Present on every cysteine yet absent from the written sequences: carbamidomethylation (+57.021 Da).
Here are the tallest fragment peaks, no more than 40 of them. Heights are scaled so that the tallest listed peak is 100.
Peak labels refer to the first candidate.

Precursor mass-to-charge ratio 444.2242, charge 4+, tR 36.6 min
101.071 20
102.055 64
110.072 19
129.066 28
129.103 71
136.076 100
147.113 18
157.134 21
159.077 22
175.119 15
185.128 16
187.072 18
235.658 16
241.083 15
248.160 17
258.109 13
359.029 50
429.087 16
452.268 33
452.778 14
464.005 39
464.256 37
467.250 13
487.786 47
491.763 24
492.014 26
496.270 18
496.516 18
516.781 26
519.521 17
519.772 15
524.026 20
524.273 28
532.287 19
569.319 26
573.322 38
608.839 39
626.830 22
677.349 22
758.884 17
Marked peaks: [(101.071, "a2"), (102.055, "Imm-E"), (129.066, "b2"), (129.103, "y1-H2O"), (136.076, "Imm-Y"), (147.113, "y1"), (248.160, "y2"), (258.109, "b3"), (452.268, "y8²⁺"), (487.786, "y9²⁺"), (569.319, "y10²⁺"), (626.830, "y11²⁺"), (677.349, "y12²⁺"), (758.884, "y13²⁺")]
Call: AGEYTDYAAQKAKETK 99%
Modifications: none; Formula: C77H120N20O28; Calculated monoisotopic mass: 1772.8581 Da; Precursor error: +5.4 ppm; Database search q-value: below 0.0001; Measured neutral mass: 1772.868 Da; Order not shown by the fragments: A1-G2, A9-E14

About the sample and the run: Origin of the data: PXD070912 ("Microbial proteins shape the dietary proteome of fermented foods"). The enzyme used for digestion was trypsin. Mass spectrometer Orbitrap Exploris 480, fragmentation HCD.